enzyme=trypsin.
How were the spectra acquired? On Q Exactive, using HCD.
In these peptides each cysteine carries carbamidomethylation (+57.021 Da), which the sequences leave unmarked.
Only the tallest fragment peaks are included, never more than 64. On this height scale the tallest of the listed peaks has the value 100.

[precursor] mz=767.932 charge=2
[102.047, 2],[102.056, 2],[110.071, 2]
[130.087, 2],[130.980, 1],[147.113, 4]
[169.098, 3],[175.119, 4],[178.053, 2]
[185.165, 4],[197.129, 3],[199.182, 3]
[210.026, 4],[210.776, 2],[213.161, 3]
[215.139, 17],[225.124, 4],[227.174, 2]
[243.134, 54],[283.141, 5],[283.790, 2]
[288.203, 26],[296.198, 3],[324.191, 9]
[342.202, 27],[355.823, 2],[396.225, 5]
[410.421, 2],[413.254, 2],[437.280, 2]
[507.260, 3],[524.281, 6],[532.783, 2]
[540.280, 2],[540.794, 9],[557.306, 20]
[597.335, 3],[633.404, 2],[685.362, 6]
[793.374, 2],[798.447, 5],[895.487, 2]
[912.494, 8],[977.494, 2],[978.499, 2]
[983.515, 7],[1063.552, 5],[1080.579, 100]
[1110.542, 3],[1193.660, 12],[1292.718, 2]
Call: ELVLPANLQPGDLR [0.99]
Mods: none
Chemical formula: C68H115N19O21
Matched intensity: 84%
Precursor neutral mass: 1533.849 Da
Residues whose order the peaks leave open: E1-L2, P5-A6, P10-D12
Peak annotations:
102.056,a1+
169.098,PA internal
175.119,y1+
185.165,LV-CO internal
213.161,LV internal
215.139,a2+
225.124,b2-H2O+
243.134,b2+
283.141,PAN internal
288.203,y2+
324.191,b3-H2O+
342.202,b3+
396.225,LPAN internal
437.280,b4-H2O+
524.281,PANLQ internal
540.280,y5-NH3+
540.794,y10++
557.306,y5+
597.335,y11++
685.362,y6+
798.447,y7+
912.494,y8+
1063.552,y10-NH3+
1080.579,y10+
1193.660,y11+